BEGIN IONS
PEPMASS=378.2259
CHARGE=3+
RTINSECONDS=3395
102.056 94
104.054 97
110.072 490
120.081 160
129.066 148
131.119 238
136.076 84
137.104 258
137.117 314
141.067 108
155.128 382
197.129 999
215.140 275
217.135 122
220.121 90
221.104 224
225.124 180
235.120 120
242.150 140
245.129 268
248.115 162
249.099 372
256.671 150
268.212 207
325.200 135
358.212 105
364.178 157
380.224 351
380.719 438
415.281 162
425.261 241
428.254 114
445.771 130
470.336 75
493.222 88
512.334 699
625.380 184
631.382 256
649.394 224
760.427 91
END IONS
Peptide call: ELLQHPFLK[Label:13C(6)15N(2)]
Confidence: firm
Modifications: a heavy SILAC label on K9
Molecular formula: C48[13C]6H85N11[15N]2O13
Calculated monoisotopic mass: 1131.6532 Da
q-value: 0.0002
Order taken from the database: E1-L2, L3-Q4
Explained peaks: 512.334 is y4 | 110.072 is Imm-H | 380.719 is y6-NH3²⁺ | 155.128 is y1 | 137.117 is y1-H2O | 215.140 is a2 | 245.129 is int(PF) | 649.394 is y5 | 268.212 is y2 | 225.124 is b2-H2O | 415.281 is y3 | 120.081 is Imm-F | 256.671 is y4²⁺ | 242.150 is int(LQ) | 325.200 is y5²⁺ | 445.771 is y7²⁺ | 217.135 is int(PF-CO) | 235.120 is int(HP) | 358.212 is int(PFL) | 102.056 is a1 | 760.427 is y6-NH3

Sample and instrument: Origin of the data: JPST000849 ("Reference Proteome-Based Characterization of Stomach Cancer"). The biological material was derived from Homo sapiens. Sample conditions: strain: SNU-16; material: cells; health: stomach cancer; fraction: fraction 6. The protein sample was treated with trypsin for digestion. Setup: Q Exactive, HCD.